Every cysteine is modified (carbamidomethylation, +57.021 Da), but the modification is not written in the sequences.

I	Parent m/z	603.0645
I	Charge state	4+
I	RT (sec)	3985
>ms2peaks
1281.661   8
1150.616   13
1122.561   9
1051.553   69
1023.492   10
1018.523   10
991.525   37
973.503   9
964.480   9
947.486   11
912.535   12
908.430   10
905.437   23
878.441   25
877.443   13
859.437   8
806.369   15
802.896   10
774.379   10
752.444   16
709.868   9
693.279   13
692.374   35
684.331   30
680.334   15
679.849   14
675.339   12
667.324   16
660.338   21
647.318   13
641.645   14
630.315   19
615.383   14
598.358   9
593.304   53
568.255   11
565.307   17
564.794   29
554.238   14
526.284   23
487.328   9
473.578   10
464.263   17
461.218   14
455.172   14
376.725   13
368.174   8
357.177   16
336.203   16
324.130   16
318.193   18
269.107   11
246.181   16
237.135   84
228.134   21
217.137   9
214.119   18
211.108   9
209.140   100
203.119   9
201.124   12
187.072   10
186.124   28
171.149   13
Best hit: HVVQEVLGEHMVPSDHQQIVK
ID confidence: high
Modifications: none; Formula: C105H169N31O32S; Calculated monoisotopic mass: 2408.2271 Da; Precursor error: +0.8 ppm; Explained intensity: 69%; Cleavages seen: 16 of 20; Organism: Mus musculus
Matched peaks:
246.181: y2
487.328: y4
615.383: y5
752.444: y6
376.725: y6++
1051.553: y9
526.284: y9++
1150.616: y10
1281.661: y11
709.868: y12++
473.578: y12+++
774.379: y13++
802.896: y14++
859.437: y15++
973.503: y17++
237.135: b2
336.203: b3
464.263: b4
593.304: b5
692.374: b6
991.525: b9
564.794: b10++
630.315: b11++
679.849: b12++
641.645: b17+++
684.331: b18+++
598.358: y5-NH3
318.193: b3-H2O
209.140: a2
565.307: a5
187.072: internal GE
228.134: internal VQ
269.107: internal HM
324.130: internal GEH
357.177: internal VQE
368.174: internal HMV
455.172: internal GEHM

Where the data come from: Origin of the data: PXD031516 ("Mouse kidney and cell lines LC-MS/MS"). The sample analysed here came from Mus musculus. Tissue lysed, protein reduced/alkylated, digested (Trypsin/Lys-C on S-traps or LysN in urea), MCX/C18 cleanup; nanoLC C18 on Q Exactive Plus (top10 DDA) or EvoSep One with Orbitrap Fusion (DIA, 16 m/z windows). Protein cleavage by trypsin. Fragmentation by HCD.